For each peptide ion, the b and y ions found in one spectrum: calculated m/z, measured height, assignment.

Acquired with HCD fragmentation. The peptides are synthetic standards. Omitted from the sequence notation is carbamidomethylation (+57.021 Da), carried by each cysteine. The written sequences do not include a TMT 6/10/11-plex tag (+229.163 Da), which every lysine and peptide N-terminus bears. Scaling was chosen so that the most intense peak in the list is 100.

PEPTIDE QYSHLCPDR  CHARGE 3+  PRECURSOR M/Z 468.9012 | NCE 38
175.119=100(y1) 274.118=8(y4^2) 290.146=8(y2)
358.229=39(b1) 373.195=45(b4^2) 387.199=48(y3)
399.190=10(y6^2) 429.737=12(b5^2) 509.753=8(b6^2)
521.292=53(b2) 547.229=73(y4) 608.324=98(b3)
660.313=61(y5) 745.383=20(b4) 797.372=9(y6)

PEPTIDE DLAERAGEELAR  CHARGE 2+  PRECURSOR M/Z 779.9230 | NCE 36
175.119=67(y1) 246.156=4(y2) 345.197=21(b1)
359.240=11(y3) 451.246=9(y8^2) 458.281=9(b2)
488.283=18(y4) 515.767=5(y9^2) 529.318=11(b3)
536.285=5(b8^2) 600.807=12(b9^2) 607.828=100(y11^2)
617.325=5(y5) 657.349=9(b10^2) 658.361=12(b4)
674.347=7(y6) 692.867=11(b11^2) 745.384=16(y7)
901.485=7(y8) 1071.563=11(b8) 1200.606=12(b9)
1313.690=5(b10) 1384.727=18(b11)

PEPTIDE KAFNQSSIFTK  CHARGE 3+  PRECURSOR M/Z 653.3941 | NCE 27
294.218=6(b1^2) 329.736=7(b2^2) 376.276=26(y1)
403.270=18(b3^2) 460.292=17(b4^2) 477.323=58(y2)
524.321=53(b5^2) 567.837=55(b6^2) 587.428=5(b1)
611.353=93(b7^2) 624.392=100(y3) 667.895=90(b8^2)
737.476=23(y4) 741.429=34(b9^2) 791.953=9(b10^2)
805.534=4(b3) 824.508=29(y5) 911.540=21(y6)
1039.599=5(y7) 1153.641=5(y8)

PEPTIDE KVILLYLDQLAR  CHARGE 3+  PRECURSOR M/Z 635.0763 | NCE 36
175.119=33(y1) 246.156=4(y2) 294.218=26(b1^2)
343.752=60(b2^2) 359.240=4(y3) 400.294=100(b3^2)
456.836=95(b4^2) 487.299=67(y4) 513.378=80(b5^2)
587.428=6(b1) 594.910=51(b6^2) 602.326=21(y5)
651.452=17(b7^2) 686.497=6(b2) 708.965=64(b8^2)
715.410=26(y6) 772.994=21(b9^2) 799.581=7(b3)
829.536=4(b10^2) 865.055=4(b11^2) 878.473=44(y7)
912.665=9(b4) 991.557=37(y8) 1025.749=8(b5)
1104.641=37(y9) 1188.812=3(b6) 1217.725=14(y10)
1316.794=9(y11) 1416.923=2(b8)

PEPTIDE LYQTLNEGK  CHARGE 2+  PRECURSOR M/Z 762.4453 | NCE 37
343.254=100(b1) 376.276=26(y1) 433.297=71(y2)
506.318=56(b2) 562.340=28(y3) 634.376=57(b3)
676.383=47(y4) 735.424=42(b4) 789.467=31(y5)
848.508=20(b5) 890.514=34(y6) 962.551=20(b6)
1018.573=17(y7) 1091.593=14(b7) 1148.615=5(b8)
1181.636=27(y8)

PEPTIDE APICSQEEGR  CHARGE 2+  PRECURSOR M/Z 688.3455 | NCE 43
175.119=37(y1) 232.140=62(y2) 301.207=100(b1)
353.162=2(y6^2) 361.183=35(y3) 398.260=13(b2)
490.226=6(y4) 511.344=31(b3) 538.245=3(y9^2)
618.284=6(y5) 671.375=18(b4) 705.316=14(y6)
758.407=9(b5) 865.347=20(y7) 886.465=7(b6)
978.431=10(y8) 1015.508=6(b7) 1075.484=59(y9)
1144.551=3(b8)

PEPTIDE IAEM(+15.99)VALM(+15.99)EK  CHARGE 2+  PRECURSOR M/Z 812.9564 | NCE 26
343.254=100(b1) 376.276=62(y1) 414.291=48(b2)
505.318=31(y2) 543.334=70(b3) 652.354=24(y3)
690.369=24(b4) 765.438=28(y4) 789.438=38(b5)
836.475=43(y5) 860.475=28(b6) 935.543=19(y6)
973.559=30(b7) 1082.579=17(y7) 1120.594=10(b8)
1211.621=16(y8) 1249.637=19(b9) 1282.658=36(y9)